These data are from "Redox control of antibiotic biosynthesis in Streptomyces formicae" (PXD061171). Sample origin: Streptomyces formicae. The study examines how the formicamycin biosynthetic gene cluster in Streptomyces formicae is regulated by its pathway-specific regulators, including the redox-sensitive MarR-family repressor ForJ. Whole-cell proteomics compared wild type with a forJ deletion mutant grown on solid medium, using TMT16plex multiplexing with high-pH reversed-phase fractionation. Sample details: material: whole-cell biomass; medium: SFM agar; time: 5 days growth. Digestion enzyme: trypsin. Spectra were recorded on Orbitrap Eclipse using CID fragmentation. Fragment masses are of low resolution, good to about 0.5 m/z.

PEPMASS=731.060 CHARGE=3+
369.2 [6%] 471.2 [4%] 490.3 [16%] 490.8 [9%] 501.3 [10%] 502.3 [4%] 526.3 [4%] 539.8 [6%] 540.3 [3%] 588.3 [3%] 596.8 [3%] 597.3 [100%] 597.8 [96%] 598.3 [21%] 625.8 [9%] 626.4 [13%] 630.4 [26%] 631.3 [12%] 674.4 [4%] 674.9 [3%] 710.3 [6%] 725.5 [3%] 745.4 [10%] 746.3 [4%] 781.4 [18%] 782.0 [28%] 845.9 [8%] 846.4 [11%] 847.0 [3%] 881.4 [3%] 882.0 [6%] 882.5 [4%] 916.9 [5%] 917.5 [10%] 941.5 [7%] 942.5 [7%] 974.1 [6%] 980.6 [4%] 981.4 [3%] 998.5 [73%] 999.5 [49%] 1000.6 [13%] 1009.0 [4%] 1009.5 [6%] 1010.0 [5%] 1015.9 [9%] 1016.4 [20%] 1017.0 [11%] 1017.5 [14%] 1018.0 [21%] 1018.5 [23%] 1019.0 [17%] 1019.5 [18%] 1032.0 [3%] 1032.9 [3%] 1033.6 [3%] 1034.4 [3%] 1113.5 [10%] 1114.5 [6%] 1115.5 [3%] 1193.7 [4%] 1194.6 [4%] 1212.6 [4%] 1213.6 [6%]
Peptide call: [+304.2071]-RFELEVDGPVDEAALAR
Estimated confidence: secure, 99%
Backbone bonds with an ion: 11 of 16; Residues whose order the peaks leave open: R1-E5, L15-A16
Fragment annotation: 471.2 (y9 2+), 490.3 (b5 2+), 501.3 (y5), 502.3 (y5 isotope), 597.3 (b7 2+), 625.8 (b8 2+), 630.4 (y6), 631.3 (y6 isotope), 674.4 (b9 2+), 745.4 (y7), 746.3 (y7 isotope), 781.4 (b11 2+), 846.4 (b12 2+), 881.4 (b13 2+), 917.5 (b14 2+), 941.5 (y9), 998.5 (y10), 999.5 (y10 isotope), 1009.0 (b16 2+), 1113.5 (y11), 1114.5 (y11 isotope), 1193.7 (b7), 1194.6 (y12-H2O), 1212.6 (y12)